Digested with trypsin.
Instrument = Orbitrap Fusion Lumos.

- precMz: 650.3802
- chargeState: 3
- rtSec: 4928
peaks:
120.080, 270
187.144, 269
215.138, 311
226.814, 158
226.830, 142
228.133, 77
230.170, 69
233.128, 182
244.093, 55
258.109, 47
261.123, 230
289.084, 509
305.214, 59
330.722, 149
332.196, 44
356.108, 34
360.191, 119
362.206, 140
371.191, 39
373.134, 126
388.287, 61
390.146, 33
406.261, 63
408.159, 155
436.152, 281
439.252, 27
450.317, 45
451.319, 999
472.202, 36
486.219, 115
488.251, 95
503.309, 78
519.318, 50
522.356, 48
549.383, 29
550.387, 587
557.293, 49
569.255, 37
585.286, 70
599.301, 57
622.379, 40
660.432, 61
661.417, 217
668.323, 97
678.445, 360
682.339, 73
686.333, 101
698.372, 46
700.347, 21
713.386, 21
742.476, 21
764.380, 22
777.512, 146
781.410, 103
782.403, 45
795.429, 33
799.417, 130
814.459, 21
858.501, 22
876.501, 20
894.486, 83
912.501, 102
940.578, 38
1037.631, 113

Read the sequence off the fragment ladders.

The precursor ion at m/z 650.3802 carries charge 3+, so its neutral mass is 1948.119 Da.

y-ion ladder, read starting at the C-terminus, from H2O plus a proton (19.018):
y1 451.319: +432.301 = K(+304.21)
y2 550.387: +99.068 = V
y3 678.445: +128.058 = Q
y4 777.512: +99.067 = V
y5 940.578: +163.066 = Y
y6 1037.631: +97.053 = P
Difference between MH+ and the last y ion: 911.50 = a stretch of undetermined residues

b series (read from the N-terminus; start 1.007, a proton):
b2 215.138: +214.131 = perhaps L/I + T (order unknown)
b? 557.293: +342.155 = a stretch of undetermined residues
b? 686.333: +129.040 = E
b? 799.417: +113.084 = L/I
b? 912.501: +113.084 = L/I

So far the sequence reads [214.131][342.155]ELLPYVQVK[+304.2071], with masses in place of the unread parts. L stands for leucine or isoleucine, which have the same mass.

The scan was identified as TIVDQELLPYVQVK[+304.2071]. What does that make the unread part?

TI weighs 214.132, for the gap of 214.131.
VDQ weighs 342.154, for the gap of 342.155.
Its calculated mass is 1948.121 Da, and the precursor gives 1948.119.

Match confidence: firm, 99%
Fragment ions: 451.319 y(1), 550.387 y(2), 678.445 y(3), 215.138 b(2), 187.144 a(2), 261.123 int PY, 661.417 y(3)-NH3, 233.128 int PY-CO, 777.512 y(4), 799.417 b(7), 373.134 int DQE, 360.191 int PYV, 486.219 int DQEL, 1037.631 y(6), 781.410 b(7)-H2O, 912.501 b(8), 686.333 b(6), 668.323 b(6)-H2O, 488.251 int PYVQ, 894.486 b(8)-H2O, 228.133 int VQ, 660.432 y(3)-H2O, 305.214 tag ion, 244.093 int DQ, 519.318 y(6)^2, 557.293 b(5), 258.109 int QE, 371.191 int QEL, 940.578 y(5), 472.202 int VDQE